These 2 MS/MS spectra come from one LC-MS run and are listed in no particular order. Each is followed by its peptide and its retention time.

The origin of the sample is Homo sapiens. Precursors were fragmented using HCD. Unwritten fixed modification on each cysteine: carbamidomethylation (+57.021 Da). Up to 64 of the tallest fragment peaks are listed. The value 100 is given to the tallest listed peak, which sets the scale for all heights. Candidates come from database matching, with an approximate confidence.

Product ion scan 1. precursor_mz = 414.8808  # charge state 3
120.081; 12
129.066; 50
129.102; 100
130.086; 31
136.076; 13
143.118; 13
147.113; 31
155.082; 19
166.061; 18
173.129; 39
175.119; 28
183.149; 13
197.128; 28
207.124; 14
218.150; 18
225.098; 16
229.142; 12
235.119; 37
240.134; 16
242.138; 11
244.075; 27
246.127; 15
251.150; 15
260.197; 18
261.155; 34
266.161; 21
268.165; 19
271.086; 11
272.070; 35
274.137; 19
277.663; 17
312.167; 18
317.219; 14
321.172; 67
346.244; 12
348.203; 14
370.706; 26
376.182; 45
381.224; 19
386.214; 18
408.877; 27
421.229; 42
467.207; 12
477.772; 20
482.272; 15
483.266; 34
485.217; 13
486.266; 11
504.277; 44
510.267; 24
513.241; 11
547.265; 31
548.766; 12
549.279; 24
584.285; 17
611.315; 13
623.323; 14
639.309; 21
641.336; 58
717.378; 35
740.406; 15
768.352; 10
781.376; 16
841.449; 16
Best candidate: QCLTVHKN[Deamidated]GGK
Match confidence: 99%
Fragment ions:
120.081; 12 (unknown)
129.066; 50 (unknown)
129.102; 100 (y1-H2O)
130.086; 31 (y1-NH3)
136.076; 13 (unknown)
143.118; 13 (unknown)
147.113; 31 (y1)
155.082; 19 (unknown)
166.061; 18 (unknown)
173.129; 39 (unknown)
175.119; 28 (unknown)
183.149; 13 (unknown)
197.128; 28 (unknown)
207.124; 14 (unknown)
218.150; 18 (unknown)
225.098; 16 (unknown)
229.142; 12 (unknown)
235.119; 37 (unknown)
240.134; 16 (unknown)
242.138; 11 (unknown)
244.075; 27 (unknown)
246.127; 15 (unknown)
251.150; 15 (unknown)
260.197; 18 (unknown)
261.155; 34 (y3)
266.161; 21 (unknown)
268.165; 19 (unknown)
271.086; 11 (b2-H2O)
272.070; 35 (b2-NH3)
274.137; 19 (unknown)
277.663; 17 (unknown)
312.167; 18 (unknown)
317.219; 14 (unknown)
321.172; 67 (y6 2+)
346.244; 12 (unknown)
348.203; 14 (unknown)
370.706; 26 (y7 2+)
376.182; 45 (y4)
381.224; 19 (unknown)
386.214; 18 (unknown)
408.877; 27 (prec-H2O 3+)
421.229; 42 (y8 2+)
467.207; 12 (unknown)
477.772; 20 (y9 2+)
482.272; 15 (unknown)
483.266; 34 (unknown)
485.217; 13 (b4-H2O)
486.266; 11 (unknown)
504.277; 44 (y5)
510.267; 24 (unknown)
513.241; 11 (unknown)
547.265; 31 (unknown)
548.766; 12 (b10 2+)
549.279; 24 (y10-NH3 2+)
584.285; 17 (b5-H2O)
611.315; 13 (unknown)
623.323; 14 (unknown)
639.309; 21 (unknown)
641.336; 58 (y6)
717.378; 35 (unknown)
740.406; 15 (y7)
768.352; 10 (unknown)
781.376; 16 (unknown)
841.449; 16 (y8)
Retention time: 17.3 min

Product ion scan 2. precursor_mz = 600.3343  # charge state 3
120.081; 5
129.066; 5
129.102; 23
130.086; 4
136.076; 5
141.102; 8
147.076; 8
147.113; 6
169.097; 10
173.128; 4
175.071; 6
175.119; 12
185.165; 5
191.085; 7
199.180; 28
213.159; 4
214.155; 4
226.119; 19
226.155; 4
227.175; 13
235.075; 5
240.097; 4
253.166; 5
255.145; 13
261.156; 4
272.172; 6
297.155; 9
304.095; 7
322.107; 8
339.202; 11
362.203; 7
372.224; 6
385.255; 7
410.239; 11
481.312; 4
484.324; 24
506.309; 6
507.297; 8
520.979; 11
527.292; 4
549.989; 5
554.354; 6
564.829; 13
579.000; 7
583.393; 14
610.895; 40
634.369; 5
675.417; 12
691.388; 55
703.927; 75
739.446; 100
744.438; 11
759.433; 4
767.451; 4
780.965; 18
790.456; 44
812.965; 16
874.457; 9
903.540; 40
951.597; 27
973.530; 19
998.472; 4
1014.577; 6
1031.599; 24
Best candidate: SSM[Oxidation]AGELRPASLVVLPR
Match confidence: 99%
Fragment ions:
120.081; 5 (unknown)
129.066; 5 (AG internal)
129.102; 23 (unknown)
130.086; 4 (unknown)
136.076; 5 (unknown)
141.102; 8 (PA-CO internal)
147.076; 8 (a2)
147.113; 6 (unknown)
169.097; 10 (PA internal)
173.128; 4 (unknown)
175.071; 6 (b2)
175.119; 12 (y1)
185.165; 5 (LV-CO internal)
191.085; 7 (unknown)
199.180; 28 (unknown)
213.159; 4 (LV internal)
214.155; 4 (unknown)
226.119; 19 (unknown)
226.155; 4 (unknown)
227.175; 13 (unknown)
235.075; 5 (SM[Oxidation] internal)
240.097; 4 (unknown)
253.166; 5 (unknown)
255.145; 13 (y2-NH3)
261.156; 4 (unknown)
272.172; 6 (y2)
297.155; 9 (unknown)
304.095; 7 (b3-H2O)
322.107; 8 (b3)
339.202; 11 (unknown)
362.203; 7 (unknown)
372.224; 6 (unknown)
385.255; 7 (y3)
410.239; 11 (unknown)
481.312; 4 (unknown)
484.324; 24 (y4)
506.309; 6 (unknown)
507.297; 8 (unknown)
520.979; 11 (unknown)
527.292; 4 (unknown)
549.989; 5 (unknown)
554.354; 6 (y10 2+)
564.829; 13 (unknown)
579.000; 7 (prec-CH4SO 3+)
583.393; 14 (y5)
610.895; 40 (y11 2+)
634.369; 5 (unknown)
675.417; 12 (y12 2+)
691.388; 55 (unknown)
703.927; 75 (y13 2+)
739.446; 100 (y14 2+)
744.438; 11 (unknown)
759.433; 4 (unknown)
767.451; 4 (unknown)
780.965; 18 (y15-CH4SO 2+)
790.456; 44 (unknown)
812.965; 16 (y15 2+)
874.457; 9 (unknown)
903.540; 40 (unknown)
951.597; 27 (y9)
973.530; 19 (unknown)
998.472; 4 (b10-H2O)
1014.577; 6 (unknown)
1031.599; 24 (unknown)
Probable second peptide in the scan: LIVDGNLLTNK, charge 2, m/z 600.36; its peaks: y1 147.113, b2 227.175, y2 261.156, y3 362.203, y7 759.433, y8 874.457, y9 973.530
Retention time: 42.8 min